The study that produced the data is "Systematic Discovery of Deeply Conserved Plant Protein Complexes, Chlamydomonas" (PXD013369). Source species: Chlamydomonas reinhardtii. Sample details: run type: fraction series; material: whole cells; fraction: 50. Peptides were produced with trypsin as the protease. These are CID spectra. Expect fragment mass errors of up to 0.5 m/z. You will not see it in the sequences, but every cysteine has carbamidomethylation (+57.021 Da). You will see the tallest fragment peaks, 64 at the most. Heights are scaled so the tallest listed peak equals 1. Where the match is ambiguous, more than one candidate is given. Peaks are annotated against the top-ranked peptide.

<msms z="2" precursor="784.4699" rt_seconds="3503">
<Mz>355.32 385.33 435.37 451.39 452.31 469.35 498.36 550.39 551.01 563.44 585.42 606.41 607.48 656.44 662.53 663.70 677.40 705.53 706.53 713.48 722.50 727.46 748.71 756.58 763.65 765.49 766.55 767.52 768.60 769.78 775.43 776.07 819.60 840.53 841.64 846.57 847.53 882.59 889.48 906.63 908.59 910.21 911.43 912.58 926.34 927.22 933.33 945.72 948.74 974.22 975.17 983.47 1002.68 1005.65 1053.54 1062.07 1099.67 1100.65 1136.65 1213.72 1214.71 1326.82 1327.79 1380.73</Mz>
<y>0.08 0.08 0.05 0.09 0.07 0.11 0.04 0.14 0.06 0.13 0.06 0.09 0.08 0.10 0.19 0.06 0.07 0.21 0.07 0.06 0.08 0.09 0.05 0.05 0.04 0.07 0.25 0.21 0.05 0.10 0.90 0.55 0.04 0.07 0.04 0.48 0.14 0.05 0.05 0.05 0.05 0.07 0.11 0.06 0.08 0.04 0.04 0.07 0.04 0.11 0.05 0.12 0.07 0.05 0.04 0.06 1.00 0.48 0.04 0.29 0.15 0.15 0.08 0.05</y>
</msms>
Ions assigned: b3 (355.32), y3 (435.37), b4-H2O (451.39), b4 (469.35), y10^2 (550.39), y4 (563.44), b6-NH3 (606.41), y5 (662.53), y5+i (663.70), b7-NH3 (705.53), b7-NH3+i (706.53), b7 (722.50), a8 (765.49), y7 (846.57), y7+i (847.53), b9-NH3 (889.48), b9 (906.63), y8 (945.72), y9 (1002.68), b10 (1005.65), y10 (1099.67), y10+i (1100.65), y11 (1213.72), y11+i (1214.71), y12 (1326.82), y12+i (1327.79)
Leading candidate: QLLNPGVAIVQFLR, 0.99
Modifications: none
Monoisotopic mass: 1566.9246 Da
Precursor error: +0.4 ppm
Backbone bonds with an ion: 9 of 13
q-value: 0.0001
Residues the ladder does not order: Q1-L2, A8-I9, F12-R14